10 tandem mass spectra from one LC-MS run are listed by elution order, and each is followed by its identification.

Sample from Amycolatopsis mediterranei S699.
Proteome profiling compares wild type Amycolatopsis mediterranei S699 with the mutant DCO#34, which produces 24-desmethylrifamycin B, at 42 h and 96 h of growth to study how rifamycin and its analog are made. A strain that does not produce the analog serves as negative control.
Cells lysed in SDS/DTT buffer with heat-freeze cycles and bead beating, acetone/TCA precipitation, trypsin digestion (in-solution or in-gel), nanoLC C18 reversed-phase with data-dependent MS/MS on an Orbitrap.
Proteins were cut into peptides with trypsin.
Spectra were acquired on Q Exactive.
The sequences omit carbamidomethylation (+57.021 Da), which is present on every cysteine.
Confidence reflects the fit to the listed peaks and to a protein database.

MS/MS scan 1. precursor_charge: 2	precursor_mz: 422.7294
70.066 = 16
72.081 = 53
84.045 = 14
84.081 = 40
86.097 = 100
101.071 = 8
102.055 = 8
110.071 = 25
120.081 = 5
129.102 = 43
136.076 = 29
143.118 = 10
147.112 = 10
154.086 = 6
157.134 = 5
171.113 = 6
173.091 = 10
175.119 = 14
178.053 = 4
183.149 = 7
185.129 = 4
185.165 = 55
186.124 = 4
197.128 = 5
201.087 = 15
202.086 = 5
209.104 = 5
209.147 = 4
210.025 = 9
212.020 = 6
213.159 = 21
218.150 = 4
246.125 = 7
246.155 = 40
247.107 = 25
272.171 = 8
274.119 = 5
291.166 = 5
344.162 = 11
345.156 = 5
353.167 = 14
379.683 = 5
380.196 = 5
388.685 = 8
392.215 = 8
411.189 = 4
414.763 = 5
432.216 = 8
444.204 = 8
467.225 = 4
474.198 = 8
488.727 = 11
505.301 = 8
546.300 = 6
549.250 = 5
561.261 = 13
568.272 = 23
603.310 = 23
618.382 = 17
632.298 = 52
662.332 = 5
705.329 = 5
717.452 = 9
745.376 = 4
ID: VLAEADAR - 0.99
Mods: none | Precursor mass error: -0.9 ppm | Bonds covered: 6 of 7 | Protein match: DNA topoisomerase 1 (topA, A0A9R0P769) | Order taken from the database: A5-D6
Fragment assignments:
| m/z | ion |
|---|---|
| 72.081 | V immonium |
| 84.045 | E-H2O immonium |
| 86.097 | L/I immonium |
| 102.055 | E immonium |
| 157.134 | internal LA-CO |
| 173.091 | internal AE-CO |
| 175.119 | y1 |
| 185.129 | internal LA |
| 185.165 | a2 |
| 201.087 | internal AE |
| 213.159 | b2 |
| 246.155 | y2 |
| 432.216 | y4 |
| 561.261 | y5 |
| 632.298 | y6 |
| 745.376 | y7 |
Likely co-fragmented peptide: KVLLTSGK/2 at m/z 423.28, with y1 147.112, y3 291.166, y4 392.215, y5 505.301, y6 618.382, y7 717.452

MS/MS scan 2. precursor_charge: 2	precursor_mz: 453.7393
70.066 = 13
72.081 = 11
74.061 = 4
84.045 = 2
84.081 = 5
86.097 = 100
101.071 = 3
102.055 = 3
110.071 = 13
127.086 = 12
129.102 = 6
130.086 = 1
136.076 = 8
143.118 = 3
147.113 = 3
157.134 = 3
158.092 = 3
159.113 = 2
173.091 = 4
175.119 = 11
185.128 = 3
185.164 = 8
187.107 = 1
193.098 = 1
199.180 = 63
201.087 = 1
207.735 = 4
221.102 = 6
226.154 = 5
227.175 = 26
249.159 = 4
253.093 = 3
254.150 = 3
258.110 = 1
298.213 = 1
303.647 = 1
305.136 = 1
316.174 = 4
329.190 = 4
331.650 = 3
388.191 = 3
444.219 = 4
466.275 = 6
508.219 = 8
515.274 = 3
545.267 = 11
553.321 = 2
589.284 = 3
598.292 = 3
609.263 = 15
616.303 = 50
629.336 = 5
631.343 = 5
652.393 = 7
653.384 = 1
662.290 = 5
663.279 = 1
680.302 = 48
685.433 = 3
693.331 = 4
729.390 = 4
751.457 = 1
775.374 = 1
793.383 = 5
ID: LLATGM(+15.99)ER - 0.99
Mods: oxidation on M6 | Precursor mass error: -0.0 ppm | Bonds covered: 5 of 7 | Protein match: Small ribosomal subunit protein uS3 (rpsC, A0A9R0NRB5) | Order taken from the database: G5-E7
Fragment assignments:
| m/z | ion |
|---|---|
| 74.061 | T immonium |
| 84.045 | E-H2O immonium |
| 86.097 | L/I immonium |
| 102.055 | E immonium |
| 157.134 | internal LA-CO |
| 158.092 | y1-NH3 |
| 173.091 | internal AT |
| 175.119 | y1 |
| 185.128 | internal LA |
| 199.180 | a2 |
| 227.175 | b2 |
| 298.213 | b3 |
| 305.136 | y5++ |
| 331.650 | y6-H2O++ |
| 388.191 | y7-H2O++ |
| 444.219 | y4-CH4SO |
| 508.219 | y4 |
| 545.267 | y5-CH4SO |
| 609.263 | y5 |
| 616.303 | y6-CH4SO |
| 662.290 | y6-H2O |
| 663.279 | y6-NH3 |
| 680.302 | y6 |
| 729.390 | y7-CH4SO |
| 775.374 | y7-H2O |
| 793.383 | y7 |

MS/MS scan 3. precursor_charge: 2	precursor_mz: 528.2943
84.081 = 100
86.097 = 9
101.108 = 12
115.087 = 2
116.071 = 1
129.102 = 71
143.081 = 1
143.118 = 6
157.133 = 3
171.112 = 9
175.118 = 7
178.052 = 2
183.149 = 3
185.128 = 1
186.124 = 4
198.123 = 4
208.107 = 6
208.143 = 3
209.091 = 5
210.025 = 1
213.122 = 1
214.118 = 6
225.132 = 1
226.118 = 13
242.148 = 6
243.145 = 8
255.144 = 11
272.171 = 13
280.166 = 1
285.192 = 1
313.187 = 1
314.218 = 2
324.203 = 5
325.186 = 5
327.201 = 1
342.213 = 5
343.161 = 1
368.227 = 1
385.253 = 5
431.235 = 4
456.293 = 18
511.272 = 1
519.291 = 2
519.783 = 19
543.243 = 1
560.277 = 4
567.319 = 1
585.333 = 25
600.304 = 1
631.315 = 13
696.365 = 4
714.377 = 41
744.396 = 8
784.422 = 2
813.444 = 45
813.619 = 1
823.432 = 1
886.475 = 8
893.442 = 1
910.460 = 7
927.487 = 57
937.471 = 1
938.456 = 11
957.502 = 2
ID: KNVEEALPR - 0.99
Mods: none | Precursor mass error: -2.9 ppm | Bonds covered: 8 of 8 | Protein match: Uncharacterized protein (RAM_00165, A0A9R0NQ29) | Order taken from the database: none
Fragment assignments:
| m/z | ion |
|---|---|
| 84.081 | K-NH3 immonium |
| 86.097 | L/I immonium |
| 101.108 | a1 |
| 157.133 | internal AL-CO |
| 175.118 | y1 |
| 185.128 | internal AL |
| 186.124 | internal NV-CO |
| 214.118 | internal NV |
| 225.132 | b2-H2O |
| 226.118 | b2-NH3 |
| 243.145 | b2 |
| 255.144 | y2-NH3 |
| 272.171 | y2 |
| 314.218 | a3 |
| 324.203 | b3-H2O |
| 325.186 | b3-NH3 |
| 342.213 | b3 |
| 343.161 | internal NVE |
| 368.227 | y3-NH3 |
| 385.253 | y3 |
| 456.293 | y4 |
| 519.291 | precursor-H2O++ |
| 519.783 | precursor-NH3++ |
| 567.319 | y5-H2O |
| 585.333 | y5 |
| 600.304 | b5 |
| 696.365 | y6-H2O |
| 714.377 | y6 |
| 784.422 | b7 |
| 813.444 | y7 |
| 910.460 | y8-NH3 |
| 927.487 | y8 |

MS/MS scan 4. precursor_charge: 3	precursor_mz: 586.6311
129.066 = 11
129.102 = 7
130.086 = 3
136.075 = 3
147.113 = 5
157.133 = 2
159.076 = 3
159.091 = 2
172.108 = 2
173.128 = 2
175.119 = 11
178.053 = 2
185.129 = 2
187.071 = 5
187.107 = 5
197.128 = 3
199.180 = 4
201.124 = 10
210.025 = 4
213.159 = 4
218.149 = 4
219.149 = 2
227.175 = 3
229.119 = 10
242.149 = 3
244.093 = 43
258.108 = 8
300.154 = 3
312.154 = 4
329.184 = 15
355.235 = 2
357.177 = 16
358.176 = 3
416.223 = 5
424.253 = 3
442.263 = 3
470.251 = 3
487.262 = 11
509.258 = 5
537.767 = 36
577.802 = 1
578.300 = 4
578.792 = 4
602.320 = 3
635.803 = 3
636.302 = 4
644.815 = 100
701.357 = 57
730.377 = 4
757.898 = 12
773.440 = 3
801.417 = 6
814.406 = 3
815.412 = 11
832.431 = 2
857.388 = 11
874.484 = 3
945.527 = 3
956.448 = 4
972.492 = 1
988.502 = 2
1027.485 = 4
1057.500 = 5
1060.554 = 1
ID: GADLIDVGGESTRPGASR - 0.99
Mods: none | Precursor mass error: +0.6 ppm | Bonds covered: 9 of 17 | Protein match: Dihydropteroate synthase (RAM_44875, A0A9R0P6W2) | Order taken from the database: G1-A2, D6-V7, G9-E10, S11-R13, P14-S17
Fragment assignments:
| m/z | ion |
|---|---|
| 129.066 | b2 |
| 159.076 | internal AS |
| 175.119 | y1 |
| 187.071 | internal AD |
| 199.180 | internal LI-CO |
| 201.124 | internal DL-CO |
| 227.175 | internal LI |
| 229.119 | internal DL |
| 244.093 | b3 |
| 300.154 | internal ADL |
| 329.184 | a4 |
| 357.177 | b4 |
| 416.223 | y8++ |
| 487.262 | y5 |
| 509.258 | y10++ |
| 537.767 | y11++ |
| 578.300 | y12-H2O++ |
| 578.792 | y12-NH3++ |
| 644.815 | y13++ |
| 701.357 | y14++ |
| 757.898 | y15++ |
| 815.412 | y16++ |
| 1057.500 | y11-NH3 |

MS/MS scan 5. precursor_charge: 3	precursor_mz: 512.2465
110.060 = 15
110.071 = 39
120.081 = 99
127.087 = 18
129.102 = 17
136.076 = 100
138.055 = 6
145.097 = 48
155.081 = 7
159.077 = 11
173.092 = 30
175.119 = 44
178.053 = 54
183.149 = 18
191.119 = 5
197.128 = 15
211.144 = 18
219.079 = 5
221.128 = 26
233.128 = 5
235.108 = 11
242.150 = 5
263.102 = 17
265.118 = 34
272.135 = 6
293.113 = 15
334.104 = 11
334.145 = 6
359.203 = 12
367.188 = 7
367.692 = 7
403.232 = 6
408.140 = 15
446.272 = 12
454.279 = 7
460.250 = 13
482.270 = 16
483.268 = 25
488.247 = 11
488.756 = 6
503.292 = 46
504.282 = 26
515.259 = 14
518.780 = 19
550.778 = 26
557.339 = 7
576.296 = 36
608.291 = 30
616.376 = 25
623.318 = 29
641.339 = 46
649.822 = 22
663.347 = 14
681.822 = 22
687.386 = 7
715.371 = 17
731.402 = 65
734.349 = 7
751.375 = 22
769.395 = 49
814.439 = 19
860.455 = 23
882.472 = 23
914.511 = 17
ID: ATFDAM(+15.99)IQHTVER - 0.90
Mods: oxidation on M6 | Precursor mass error: -4.5 ppm | Bonds covered: 10 of 12 | Protein match: AAA ATPase forming ring-shaped complexes (arc, A0A9R0NZF4) | Order taken from the database: A1-T2, V11-E12
Fragment assignments:
| m/z | ion |
|---|---|
| 110.071 | H immonium |
| 120.081 | F immonium |
| 145.097 | a2 |
| 155.081 | b2-H2O |
| 173.092 | b2 |
| 175.119 | y1 |
| 334.104 | internal DAM(+15.99) |
| 403.232 | y3 |
| 504.282 | y4 |
| 515.259 | y8++ |
| 518.780 | y9-CH4SO++ |
| 550.778 | y9++ |
| 576.296 | y10-CH4SO++ |
| 608.291 | y10++ |
| 623.318 | y5-H2O |
| 641.339 | y5 |
| 681.822 | y11++ |
| 751.375 | y6-H2O |
| 769.395 | y6 |
| 882.472 | y7 |
Likely co-fragmented peptide: YEDIGGLTR/2 at m/z 512.26, with b2 293.113, b3 408.140, y4 446.272, y5 503.292, y6 616.376, y7 731.402

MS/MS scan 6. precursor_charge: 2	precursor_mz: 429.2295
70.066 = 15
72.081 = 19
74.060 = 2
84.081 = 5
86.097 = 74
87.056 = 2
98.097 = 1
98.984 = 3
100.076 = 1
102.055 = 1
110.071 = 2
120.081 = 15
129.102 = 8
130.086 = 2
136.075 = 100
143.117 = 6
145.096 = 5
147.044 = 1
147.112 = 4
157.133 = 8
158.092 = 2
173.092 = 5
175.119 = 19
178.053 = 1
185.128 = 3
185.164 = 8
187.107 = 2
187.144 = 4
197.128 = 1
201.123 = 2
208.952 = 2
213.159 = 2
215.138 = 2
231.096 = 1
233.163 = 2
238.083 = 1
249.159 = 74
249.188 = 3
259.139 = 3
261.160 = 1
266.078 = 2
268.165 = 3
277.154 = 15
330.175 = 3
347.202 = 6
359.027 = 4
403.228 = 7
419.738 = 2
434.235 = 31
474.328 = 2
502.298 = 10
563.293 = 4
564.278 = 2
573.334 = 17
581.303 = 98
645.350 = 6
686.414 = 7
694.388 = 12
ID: YLFSATR - 0.99
Mods: none | Precursor mass error: +0.2 ppm | Bonds covered: 5 of 6 | Protein match: Carnitine O-acetyltransferase (RAM_35440, A0A9R0P3K1) | Order taken from the database: A5-T6
Fragment assignments:
| m/z | ion |
|---|---|
| 74.060 | T immonium |
| 86.097 | L/I immonium |
| 120.081 | F immonium |
| 136.075 | Y immonium |
| 145.096 | internal AT-CO |
| 158.092 | y1-NH3 |
| 173.092 | internal AT |
| 175.119 | y1 |
| 233.163 | internal LF-CO |
| 249.159 | a2 |
| 261.160 | internal LF |
| 277.154 | b2 |
| 330.175 | y3-NH3 |
| 347.202 | y3 |
| 434.235 | y4 |
| 563.293 | y5-H2O |
| 564.278 | b5-H2O |
| 581.303 | y5 |
| 694.388 | y6 |

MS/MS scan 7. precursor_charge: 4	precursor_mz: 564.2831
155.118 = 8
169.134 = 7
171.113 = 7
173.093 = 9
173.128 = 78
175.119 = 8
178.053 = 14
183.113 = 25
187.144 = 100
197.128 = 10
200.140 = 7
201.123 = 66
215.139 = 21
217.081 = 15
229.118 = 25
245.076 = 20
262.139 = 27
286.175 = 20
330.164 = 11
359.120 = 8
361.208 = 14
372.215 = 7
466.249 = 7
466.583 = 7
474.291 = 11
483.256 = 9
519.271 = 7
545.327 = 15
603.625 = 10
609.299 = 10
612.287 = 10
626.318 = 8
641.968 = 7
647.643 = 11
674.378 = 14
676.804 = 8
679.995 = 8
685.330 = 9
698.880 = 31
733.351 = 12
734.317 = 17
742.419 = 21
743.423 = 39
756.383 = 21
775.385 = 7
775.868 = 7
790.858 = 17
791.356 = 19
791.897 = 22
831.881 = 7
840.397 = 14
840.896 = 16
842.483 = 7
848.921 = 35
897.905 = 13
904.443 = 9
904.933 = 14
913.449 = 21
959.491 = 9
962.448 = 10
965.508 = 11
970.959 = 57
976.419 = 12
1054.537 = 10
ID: VTLDENADFRQPGHEALVDK - 0.99
Mods: none | Precursor mass error: +0.3 ppm | Bonds covered: 13 of 19 | Protein match: Succinate--CoA ligase [ADP-forming] subunit beta (sucC, A0A9R0NRH5) | Order taken from the database: V1-T2, F9-Q11, P12-H14, D19-K20
Fragment assignments:
| m/z | ion |
|---|---|
| 173.128 | a2 |
| 183.113 | b2-H2O |
| 187.144 | internal TL-CO |
| 197.128 | internal TL-H2O |
| 201.123 | b2 |
| 215.139 | internal TL |
| 217.081 | internal DE-CO |
| 229.118 | internal LD |
| 245.076 | internal DE |
| 262.139 | y2 |
| 330.164 | internal TLD |
| 359.120 | internal DEN |
| 361.208 | y3 |
| 466.249 | y12+++ |
| 466.583 | y12+++ isotope |
| 474.291 | y4 |
| 483.256 | y9++ |
| 545.327 | y5 |
| 609.299 | y16+++ |
| 647.643 | y17+++ |
| 674.378 | y6 |
| 685.330 | y18+++ |
| 698.880 | y12++ |
| 756.383 | y13++ |
| 791.897 | y14++ |
| 840.397 | y15-NH3++ |
| 840.896 | y15-NH3++ isotope |
| 848.921 | y15++ |
| 904.443 | y16-H2O++ |
| 904.933 | y16-NH3++ |
| 913.449 | y16++ |
| 962.448 | y17-NH3++ |
| 965.508 | y9 |
| 970.959 | y17++ |

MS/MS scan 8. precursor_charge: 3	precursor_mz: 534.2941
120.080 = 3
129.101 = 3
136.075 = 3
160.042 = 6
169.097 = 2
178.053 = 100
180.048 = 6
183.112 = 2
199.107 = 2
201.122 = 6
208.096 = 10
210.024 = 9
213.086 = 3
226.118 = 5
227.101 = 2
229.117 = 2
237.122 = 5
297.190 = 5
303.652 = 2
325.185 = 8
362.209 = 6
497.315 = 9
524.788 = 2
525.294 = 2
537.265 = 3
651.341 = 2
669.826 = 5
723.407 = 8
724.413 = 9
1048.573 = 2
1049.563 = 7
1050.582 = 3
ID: LDPAGVPDLPEPRPK - 0.90
Mods: none | Precursor mass error: -1.0 ppm | Bonds covered: 4 of 14 | Protein match: Glutamate dehydrogenase (RAM_35035, A0A9R0UC81) | Order taken from the database: L1-D2, P3-V6, P7-L9, P10-E11, P12-K15
Fragment assignments:
| m/z | ion |
|---|---|
| 129.101 | y1-H2O |
| 201.122 | a2 |
| 229.117 | b2 |
| 362.209 | y6++ |
| 497.315 | y4 |
| 524.788 | y9++ |
| 525.294 | y9++ isotope |
| 723.407 | y6 |
| 1048.573 | y9 |

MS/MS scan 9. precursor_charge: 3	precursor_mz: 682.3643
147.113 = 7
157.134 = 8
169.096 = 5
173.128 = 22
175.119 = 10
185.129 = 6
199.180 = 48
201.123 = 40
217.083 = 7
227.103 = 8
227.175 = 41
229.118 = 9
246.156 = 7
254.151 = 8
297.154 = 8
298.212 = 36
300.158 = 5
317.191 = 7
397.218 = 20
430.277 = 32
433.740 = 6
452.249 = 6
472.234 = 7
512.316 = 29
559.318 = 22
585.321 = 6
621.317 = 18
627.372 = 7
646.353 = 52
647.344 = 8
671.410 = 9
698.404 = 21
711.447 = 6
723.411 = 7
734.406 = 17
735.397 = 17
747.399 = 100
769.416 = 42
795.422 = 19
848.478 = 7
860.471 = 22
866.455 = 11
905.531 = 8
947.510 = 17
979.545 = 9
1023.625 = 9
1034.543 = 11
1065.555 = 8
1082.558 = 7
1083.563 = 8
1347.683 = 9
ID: LIALSEAPSESSLTSEIAAR - 0.99
Mods: none | Precursor mass error: +1.1 ppm | Bonds covered: 14 of 19 | Protein match: Pyruvate dehydrogenase E1 component subunit beta (RAM_47270, A0A9R0UE81) | Order taken from the database: L4-E6, P8-E10
Fragment assignments:
| m/z | ion |
|---|---|
| 157.134 | internal IA-CO |
| 169.096 | internal AP |
| 173.128 | internal LS-CO |
| 175.119 | y1 |
| 185.129 | internal IA |
| 199.180 | a2 |
| 201.123 | internal LS |
| 217.083 | internal SE |
| 227.175 | b2 |
| 246.156 | y2 |
| 298.212 | b3 |
| 317.191 | y3 |
| 430.277 | y4 |
| 559.318 | y5 |
| 627.372 | b6 |
| 646.353 | y6 |
| 698.404 | b7 |
| 747.399 | y7 |
| 860.471 | y8 |
| 947.510 | y9 |
| 1034.543 | y10 |
| 1347.683 | y13 |

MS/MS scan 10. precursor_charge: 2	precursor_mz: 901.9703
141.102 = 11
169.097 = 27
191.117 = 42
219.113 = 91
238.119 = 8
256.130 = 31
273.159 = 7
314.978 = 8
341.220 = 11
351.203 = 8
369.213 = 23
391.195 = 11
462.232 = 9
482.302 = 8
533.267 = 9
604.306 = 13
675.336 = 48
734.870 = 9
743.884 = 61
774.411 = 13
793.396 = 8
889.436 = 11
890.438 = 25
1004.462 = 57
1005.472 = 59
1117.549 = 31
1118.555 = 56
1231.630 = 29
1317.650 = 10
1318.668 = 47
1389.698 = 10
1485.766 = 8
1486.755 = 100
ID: AFVPASLLDDVAAAASER - 0.99
Mods: none | Precursor mass error: +2.8 ppm | Bonds covered: 12 of 17 | Protein match: Bifunctional aldehyde dehydrogenase/enoyl-CoA hydratase (RAM_07940, A0A9R0U6Z7) | Order taken from the database: A1-F2, P4-A5, S6-L7, S16-R18
Fragment assignments:
| m/z | ion |
|---|---|
| 141.102 | internal PA-CO |
| 169.097 | internal PA |
| 191.117 | a2 |
| 219.113 | b2 |
| 238.119 | internal PAS-H2O |
| 256.130 | internal PAS |
| 369.213 | internal PASL |
| 391.195 | y3 |
| 462.232 | y4 |
| 533.267 | y5 |
| 604.306 | y6 |
| 675.336 | y7 |
| 734.870 | y15-NH3++ |
| 774.411 | y8 |
| 889.436 | y9 |
| 1004.462 | y10 |
| 1005.472 | y10 isotope |
| 1117.549 | y11 |
| 1317.650 | y13 |
| 1485.766 | y15 |